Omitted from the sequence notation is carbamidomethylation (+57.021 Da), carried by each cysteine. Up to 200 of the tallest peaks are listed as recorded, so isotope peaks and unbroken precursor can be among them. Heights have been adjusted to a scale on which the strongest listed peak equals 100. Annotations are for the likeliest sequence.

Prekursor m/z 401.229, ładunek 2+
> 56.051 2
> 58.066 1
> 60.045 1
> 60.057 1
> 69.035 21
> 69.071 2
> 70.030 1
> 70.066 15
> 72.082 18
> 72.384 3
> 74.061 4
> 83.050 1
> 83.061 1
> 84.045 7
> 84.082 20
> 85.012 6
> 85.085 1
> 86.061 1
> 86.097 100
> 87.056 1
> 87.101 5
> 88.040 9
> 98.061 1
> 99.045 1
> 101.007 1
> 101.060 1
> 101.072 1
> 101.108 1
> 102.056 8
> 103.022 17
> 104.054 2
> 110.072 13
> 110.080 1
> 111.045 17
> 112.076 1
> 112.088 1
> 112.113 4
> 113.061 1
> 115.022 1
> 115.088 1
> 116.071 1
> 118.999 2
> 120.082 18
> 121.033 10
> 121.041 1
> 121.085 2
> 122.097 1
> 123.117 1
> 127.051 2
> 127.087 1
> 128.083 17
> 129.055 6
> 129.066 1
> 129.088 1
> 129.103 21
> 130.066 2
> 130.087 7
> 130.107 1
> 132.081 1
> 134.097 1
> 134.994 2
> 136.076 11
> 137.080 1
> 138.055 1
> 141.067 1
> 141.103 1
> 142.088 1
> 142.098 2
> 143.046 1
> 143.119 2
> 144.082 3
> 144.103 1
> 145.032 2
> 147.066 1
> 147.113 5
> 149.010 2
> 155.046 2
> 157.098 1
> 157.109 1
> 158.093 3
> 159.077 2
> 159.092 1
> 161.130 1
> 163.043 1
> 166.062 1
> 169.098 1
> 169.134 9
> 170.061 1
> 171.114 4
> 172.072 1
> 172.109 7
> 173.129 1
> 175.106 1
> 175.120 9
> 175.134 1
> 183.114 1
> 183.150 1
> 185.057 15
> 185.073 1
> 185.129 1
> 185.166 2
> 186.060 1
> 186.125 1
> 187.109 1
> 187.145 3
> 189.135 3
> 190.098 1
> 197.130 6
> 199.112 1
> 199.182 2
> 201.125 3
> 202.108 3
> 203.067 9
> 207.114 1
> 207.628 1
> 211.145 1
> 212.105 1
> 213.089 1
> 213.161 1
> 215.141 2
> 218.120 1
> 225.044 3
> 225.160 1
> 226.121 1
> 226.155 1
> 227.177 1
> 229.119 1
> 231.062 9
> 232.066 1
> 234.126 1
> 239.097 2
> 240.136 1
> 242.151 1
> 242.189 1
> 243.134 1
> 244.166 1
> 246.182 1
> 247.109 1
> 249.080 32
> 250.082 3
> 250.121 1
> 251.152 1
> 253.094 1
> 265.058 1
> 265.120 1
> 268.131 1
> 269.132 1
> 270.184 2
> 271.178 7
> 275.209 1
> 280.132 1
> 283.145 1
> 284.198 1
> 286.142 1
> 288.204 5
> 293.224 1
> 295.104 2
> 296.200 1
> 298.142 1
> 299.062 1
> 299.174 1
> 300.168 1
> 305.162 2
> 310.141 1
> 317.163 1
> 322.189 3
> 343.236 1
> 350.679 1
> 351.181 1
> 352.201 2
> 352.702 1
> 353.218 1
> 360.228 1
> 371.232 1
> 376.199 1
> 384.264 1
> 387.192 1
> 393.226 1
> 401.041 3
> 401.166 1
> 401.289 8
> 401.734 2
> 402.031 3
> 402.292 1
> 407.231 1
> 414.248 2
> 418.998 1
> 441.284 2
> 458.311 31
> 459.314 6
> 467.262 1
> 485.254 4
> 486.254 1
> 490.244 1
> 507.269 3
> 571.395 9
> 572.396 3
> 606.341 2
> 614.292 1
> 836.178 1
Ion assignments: y1+ = 189.135 | y2+ = 288.204 | y4+ = 458.311 | y5+ = 571.395 | b2+ = 231.062 | y1-NH3+ = 172.109 | y2-NH3+ = 271.178 | y3-NH3+ = 384.264 | y4-NH3+ = 441.284 | a1+ = 88.040 | a2+ = 203.067 | GLV internal = 270.184 | LGL internal = 284.198 | DLG internal = 286.142 | Imm-V = 72.082 | Imm-L/I = 86.097 | Imm-L/I M+1 = 87.101 | b2+ M+1 = 232.066 | y4+ M+1 = 459.314 | y5+ M+1 = 572.396
Top candidate: DDLGLVR[Methyl]
Estimated probability: 40%
Other contenders: n/a

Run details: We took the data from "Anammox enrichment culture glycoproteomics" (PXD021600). Species in the dataset: Candidatus Kuenenia stuttgartensis and Candidatus Brocadia sapporoensis. Sample conditions: material: enrichment culture biomass. The proteins underwent trypsin digestion. Instrument: Q Exactive, HCD.